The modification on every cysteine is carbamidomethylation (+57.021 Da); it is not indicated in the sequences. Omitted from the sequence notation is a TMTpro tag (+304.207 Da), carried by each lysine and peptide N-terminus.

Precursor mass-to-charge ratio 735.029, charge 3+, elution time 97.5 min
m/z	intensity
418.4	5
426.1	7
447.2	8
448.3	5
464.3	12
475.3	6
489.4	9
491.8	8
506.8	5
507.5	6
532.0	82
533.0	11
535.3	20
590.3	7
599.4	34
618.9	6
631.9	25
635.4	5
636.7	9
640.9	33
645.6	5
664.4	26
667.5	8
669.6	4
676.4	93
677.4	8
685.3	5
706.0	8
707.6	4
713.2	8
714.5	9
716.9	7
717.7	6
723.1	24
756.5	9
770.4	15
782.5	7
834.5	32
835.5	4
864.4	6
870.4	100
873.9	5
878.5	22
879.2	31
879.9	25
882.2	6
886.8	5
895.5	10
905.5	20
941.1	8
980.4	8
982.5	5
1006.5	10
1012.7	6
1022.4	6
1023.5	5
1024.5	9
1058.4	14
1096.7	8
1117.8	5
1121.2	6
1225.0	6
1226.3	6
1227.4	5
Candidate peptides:
  AVCM[Oxidation]LSNTTAVAEAW[Dioxidation]AR (confidence 85%)
PTMs: oxidation on M4 and dioxidation on W15
Chemical formula: C86[13C]7H152N24[15N]2O31S2
Protein's organism: Homo sapiens
Fragment ions:
- 464.3: y3
- 475.3: b2
- 535.3: y4
- 590.3: b8-H2O(2+)
- 599.4: b8(2+)
- 635.4: b3
- 640.9: b9-H2O(2+)
- 664.4: y5
- 676.4: b10-H2O(2+)
- 770.4: b12(2+)
- 782.5: b4
- 834.5: y7
- 835.5: y7 M+1
- 870.4: b14(2+)
- 878.5: b5-NH3
- 895.5: b5
- 905.5: y8
- 982.5: b6
- 1006.5: y9
- 1096.7: b7

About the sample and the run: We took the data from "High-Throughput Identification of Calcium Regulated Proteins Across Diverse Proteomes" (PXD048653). Species: Homo sapiens. Recorded for this sample: strain: HEK293T; material: cell lysate, soluble fraction after heating; treatment: thermal gradient 42-62 °C (PISA); fraction: 2. The proteins underwent trypsin digestion. How were the spectra acquired? On Orbitrap Eclipse, using CID. Fragment masses are of low resolution, good to about 0.5 m/z.